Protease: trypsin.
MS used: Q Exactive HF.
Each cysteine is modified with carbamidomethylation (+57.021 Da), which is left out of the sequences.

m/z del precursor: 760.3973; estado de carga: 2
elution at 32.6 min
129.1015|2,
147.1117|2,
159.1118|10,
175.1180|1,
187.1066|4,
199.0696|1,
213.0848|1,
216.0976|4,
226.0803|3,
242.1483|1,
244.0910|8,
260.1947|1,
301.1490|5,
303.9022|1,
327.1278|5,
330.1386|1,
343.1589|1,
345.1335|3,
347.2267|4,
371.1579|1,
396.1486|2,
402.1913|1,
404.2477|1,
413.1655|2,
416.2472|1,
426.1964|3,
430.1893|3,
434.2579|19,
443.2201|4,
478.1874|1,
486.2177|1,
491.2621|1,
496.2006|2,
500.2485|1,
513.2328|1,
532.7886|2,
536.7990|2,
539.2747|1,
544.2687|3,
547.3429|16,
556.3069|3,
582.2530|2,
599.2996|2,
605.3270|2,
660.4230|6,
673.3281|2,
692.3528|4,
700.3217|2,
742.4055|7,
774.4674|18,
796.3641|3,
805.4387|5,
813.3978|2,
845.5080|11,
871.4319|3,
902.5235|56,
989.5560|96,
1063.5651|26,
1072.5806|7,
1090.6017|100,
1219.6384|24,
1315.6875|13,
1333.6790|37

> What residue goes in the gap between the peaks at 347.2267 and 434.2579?
The residue matching the gap of 87.0312 is serine (S), residue mass 87.0320.

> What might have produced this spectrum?
  SVNETSGANLLSSLK	99%

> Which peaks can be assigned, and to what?
147.11	y1
260.19	y2
347.23	y3
434.26	y4
547.34	y5
660.42	y6
774.47	y7
845.51	y8
902.52	y9
989.56	y10
1090.60	y11
1219.64	y12
1333.68	y13
187.11	b2
301.15	b3
430.19	b4
129.10	y1-H2O
416.25	y4-H2O
536.80	y11-H2O++
1315.69	y13-H2O
413.17	b4-NH3
159.11	a2
216.10	internal-SGA
226.08	internal-NE-H2O
244.09	internal-NE
330.14	internal-SGAN
343.16	internal-VNE